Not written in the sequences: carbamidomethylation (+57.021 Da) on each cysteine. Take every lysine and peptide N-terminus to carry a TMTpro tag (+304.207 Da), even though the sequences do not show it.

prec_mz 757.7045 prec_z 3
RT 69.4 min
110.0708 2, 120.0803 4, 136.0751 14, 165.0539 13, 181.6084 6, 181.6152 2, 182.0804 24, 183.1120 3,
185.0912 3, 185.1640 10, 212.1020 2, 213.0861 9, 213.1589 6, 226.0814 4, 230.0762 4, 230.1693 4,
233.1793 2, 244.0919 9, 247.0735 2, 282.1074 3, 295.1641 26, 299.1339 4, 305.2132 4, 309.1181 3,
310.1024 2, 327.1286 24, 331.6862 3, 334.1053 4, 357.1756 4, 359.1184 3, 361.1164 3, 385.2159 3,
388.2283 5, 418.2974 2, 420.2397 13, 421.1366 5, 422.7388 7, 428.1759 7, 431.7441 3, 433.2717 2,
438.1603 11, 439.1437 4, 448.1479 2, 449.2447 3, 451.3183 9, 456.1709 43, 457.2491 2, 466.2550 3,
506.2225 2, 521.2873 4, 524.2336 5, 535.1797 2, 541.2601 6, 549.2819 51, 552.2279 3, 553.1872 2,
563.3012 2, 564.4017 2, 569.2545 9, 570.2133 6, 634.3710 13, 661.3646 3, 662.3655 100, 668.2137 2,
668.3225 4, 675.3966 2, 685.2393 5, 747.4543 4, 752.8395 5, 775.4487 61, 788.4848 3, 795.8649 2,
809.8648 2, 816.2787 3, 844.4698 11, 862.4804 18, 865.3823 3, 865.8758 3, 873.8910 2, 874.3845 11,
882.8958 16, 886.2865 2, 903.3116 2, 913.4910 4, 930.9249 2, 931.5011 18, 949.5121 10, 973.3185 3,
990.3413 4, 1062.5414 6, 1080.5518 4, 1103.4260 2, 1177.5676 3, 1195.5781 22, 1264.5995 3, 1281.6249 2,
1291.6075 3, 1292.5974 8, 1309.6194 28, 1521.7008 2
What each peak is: 136.08 imm(Y), 182.08 y1, 185.09 internal-PD-CO, 185.16 internal-IV-CO, 212.10 internal-NP, 213.09 internal-PD, 213.16 internal-IV, 226.08 internal-NE-H2O, 230.08 internal-DN, 244.09 internal-NE, 247.07 internal-MD, 295.16 y2, 305.21 whole tag, 327.13 internal-DNP, 334.11 internal-SMD, 357.18 internal-NEI, 359.12 internal-DNE, 361.12 internal-MDN, 420.24 b1, 421.14 internal-SSMD, 448.15 internal-SMDN, 456.17 internal-PDNE, 521.29 a2, 549.28 b2, 569.25 internal-PDNEI, 634.37 a3, 662.37 b3, 668.32 internal-PDNEIV, 747.45 a4, 775.45 b4, 844.47 b5-H2O, 862.48 b5, 931.50 b6-H2O, 949.51 b6, 1062.54 b7-H2O, 1080.55 b7, 1177.57 b8-H2O, 1195.58 b8, 1281.62 a9, 1291.61 b9-H2O, 1292.60 b9-NH3, 1309.62 b9, 1521.70 b11
Proposed sequence: DEIISSMDNPDNEIVLY
Probability: 99%
Alternative assignments: -
Modifications: only the fixed ones
Calculated monoisotopic mass: 2270.0949 Da
Precursor mass error: -1.4 ppm
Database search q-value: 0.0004
Source protein: NEDD8-activating enzyme E1 regulatory subunit (NAE1, Q13564)
Protein's organism: Homo sapiens
Measured neutral mass: 2270.092 Da

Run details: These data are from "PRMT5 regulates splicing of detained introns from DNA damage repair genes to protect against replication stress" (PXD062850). This one is from Homo sapiens. Experimental condition: material: Merkel cell carcinoma cells. The protease used was trypsin. MS2 spectra: HCD, acquired on Orbitrap Eclipse.